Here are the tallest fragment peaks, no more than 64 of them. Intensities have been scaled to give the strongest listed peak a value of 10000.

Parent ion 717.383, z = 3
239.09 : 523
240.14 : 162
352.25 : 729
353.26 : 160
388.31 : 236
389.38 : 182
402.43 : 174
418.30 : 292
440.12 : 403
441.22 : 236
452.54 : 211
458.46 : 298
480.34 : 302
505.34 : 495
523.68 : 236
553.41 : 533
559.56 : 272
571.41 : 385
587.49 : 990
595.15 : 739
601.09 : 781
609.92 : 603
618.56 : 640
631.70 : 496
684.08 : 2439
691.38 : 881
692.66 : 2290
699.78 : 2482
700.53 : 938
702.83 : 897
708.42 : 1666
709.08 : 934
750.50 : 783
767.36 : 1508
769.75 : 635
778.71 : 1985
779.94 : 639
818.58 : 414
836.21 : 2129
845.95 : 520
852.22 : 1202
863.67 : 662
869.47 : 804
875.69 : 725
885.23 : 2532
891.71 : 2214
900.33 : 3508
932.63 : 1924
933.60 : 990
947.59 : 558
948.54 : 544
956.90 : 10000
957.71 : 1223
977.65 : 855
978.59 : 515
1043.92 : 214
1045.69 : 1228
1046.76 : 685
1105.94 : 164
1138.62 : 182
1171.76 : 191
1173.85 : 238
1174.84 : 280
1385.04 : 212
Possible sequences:
* THLQDATPIKLGQEISGWR, probability 99%
Modifications: none | Chemical formula: C95H152N28O29 | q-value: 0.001 | Protein match: Fumarate hydratase class II (fumC, P64172) | Species: Staphylococcus aureus | Precursor neutral mass: 2149.127 Da | Order not shown by the fragments: T1-H2, A6-T7, P8-I9, G17-R19
Peak assignments:
239.09,b(2)
352.25,b(3)
353.26,b(3) M+1
418.30,y(3)
480.34,b(4)
505.34,y(4)
523.68,y(9)²⁺
553.41,b(10)²⁺
587.49,y(10)²⁺
609.92,b(11)²⁺
618.56,y(5)
692.66,y(12)²⁺
702.83,b(13)²⁺
750.50,b(7)-NH3
767.36,b(7) or b(14)²⁺
778.71,y(14)²⁺
836.21,y(15)²⁺
875.69,y(7)
900.33,y(16)²⁺
932.63,y(8)
933.60,y(8) M+1
947.59,y(17)-H2O²⁺
956.90,y(17)²⁺
977.65,b(9)
978.59,b(9) M+1
1045.69,y(9)
1046.76,y(9) M+1
1173.85,y(10)

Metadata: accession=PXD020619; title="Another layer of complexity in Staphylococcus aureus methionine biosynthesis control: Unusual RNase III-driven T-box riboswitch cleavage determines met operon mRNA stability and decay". This sample is of Staphylococcus aureus subsp. aureus str. Newman origin. Conditions of this sample: strain: Newman; material: cells; medium: chemically defined medium without methionine; treatment: methionine addition after methionine deprivation; dose: 10 mM methionine. Peptides were produced with trypsin as the protease. Low-resolution MS/MS; allow 0.5 m/z on fragment masses.